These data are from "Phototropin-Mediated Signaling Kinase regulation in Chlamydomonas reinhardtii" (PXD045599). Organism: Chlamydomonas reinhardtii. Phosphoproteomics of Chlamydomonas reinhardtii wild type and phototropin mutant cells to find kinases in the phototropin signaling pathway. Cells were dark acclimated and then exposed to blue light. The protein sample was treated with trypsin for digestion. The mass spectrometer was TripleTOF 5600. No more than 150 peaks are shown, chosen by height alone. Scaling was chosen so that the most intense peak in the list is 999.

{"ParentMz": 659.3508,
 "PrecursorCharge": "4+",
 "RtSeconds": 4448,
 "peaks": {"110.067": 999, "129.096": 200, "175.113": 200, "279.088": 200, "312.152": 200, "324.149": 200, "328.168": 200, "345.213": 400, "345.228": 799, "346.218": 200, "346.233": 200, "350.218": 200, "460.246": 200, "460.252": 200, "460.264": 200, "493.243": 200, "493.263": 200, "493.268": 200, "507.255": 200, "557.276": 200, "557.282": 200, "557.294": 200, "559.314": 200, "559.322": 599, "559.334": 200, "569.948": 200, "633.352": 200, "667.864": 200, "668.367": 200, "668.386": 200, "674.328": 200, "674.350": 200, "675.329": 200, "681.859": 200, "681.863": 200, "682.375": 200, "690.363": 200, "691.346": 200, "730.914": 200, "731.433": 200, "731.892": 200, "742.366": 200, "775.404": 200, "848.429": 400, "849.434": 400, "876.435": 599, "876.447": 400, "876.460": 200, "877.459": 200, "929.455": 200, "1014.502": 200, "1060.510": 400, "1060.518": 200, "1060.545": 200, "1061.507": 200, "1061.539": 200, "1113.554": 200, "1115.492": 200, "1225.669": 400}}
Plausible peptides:
- RYEALGWHVIHVINGNTDVDGLR [very high, 99%]
Theoretical neutral mass: 2633.3463 Da
Precursor mass error: +10.6 ppm
Share of listed intensity explained: 32%
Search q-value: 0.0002
Protein match: transketolase (CHLRE_02g080200v5, A8IAN1)
Position in protein: 257-279
Precursor neutral mass: 2633.374 Da
Order taken from the database: R1-L5, V9-I10, V12-I13, N14-N16, G21-R23
Peak labels:
* 345.228 = y3
* 346.233 = y3 isotope
* 460.252 = y4
* 507.255 = b8++
* 559.322 = y5
* 633.352 = b5
* 674.350 = y6
* 681.859 = b11++
* 690.363 = b6
* 775.404 = y7
* 876.435 = b7
* 929.455 = y9-NH3
* 1060.510 = y10
* 1061.507 = y10 isotope
* 1225.669 = b10